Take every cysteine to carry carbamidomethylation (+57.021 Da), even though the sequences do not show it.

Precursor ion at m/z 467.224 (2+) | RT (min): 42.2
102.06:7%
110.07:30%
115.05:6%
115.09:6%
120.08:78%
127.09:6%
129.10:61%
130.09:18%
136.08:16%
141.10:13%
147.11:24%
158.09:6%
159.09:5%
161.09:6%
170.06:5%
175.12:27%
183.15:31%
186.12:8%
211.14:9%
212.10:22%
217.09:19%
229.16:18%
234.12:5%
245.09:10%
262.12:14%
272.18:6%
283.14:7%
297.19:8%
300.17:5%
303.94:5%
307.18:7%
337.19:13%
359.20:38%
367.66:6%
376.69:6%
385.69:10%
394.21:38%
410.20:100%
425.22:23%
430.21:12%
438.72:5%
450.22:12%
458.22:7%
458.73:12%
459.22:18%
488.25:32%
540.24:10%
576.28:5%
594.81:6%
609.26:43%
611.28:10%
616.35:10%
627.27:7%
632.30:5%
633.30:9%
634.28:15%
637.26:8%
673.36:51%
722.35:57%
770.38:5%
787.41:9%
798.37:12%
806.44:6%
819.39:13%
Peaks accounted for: 175.12 = y1; 425.22 = y3; 540.24 = y4; 609.26 = y5; 722.35 = y6; 410.20 = y7²⁺; 438.72 = y8²⁺; 115.05 = b2; 212.10 = b3; 394.21 = b5; 158.09 = y1-NH3; 430.21 = y8-NH3²⁺; 307.18 = b4-H2O; 458.22 = prec-H2O²⁺; 337.19 = int(GPLS(-h2o)); 136.08 = immonium Y
Top hit: GGPLS(-h2o)DSYR - favoured or GGPLSD(-h2o)SYR - outside chance
The peaks do not settle the modification site.
Precursor neutral mass: 932.433 Da

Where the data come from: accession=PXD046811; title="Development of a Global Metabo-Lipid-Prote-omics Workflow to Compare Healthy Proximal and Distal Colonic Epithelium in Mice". Sample source (organism): Mus musculus. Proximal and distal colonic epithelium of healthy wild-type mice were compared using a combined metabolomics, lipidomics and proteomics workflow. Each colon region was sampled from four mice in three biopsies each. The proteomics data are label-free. Sample conditions: genotype: wild type; health: healthy. Digested with trypsin. Instrument: Q Exactive HF-X; fragmentation: HCD.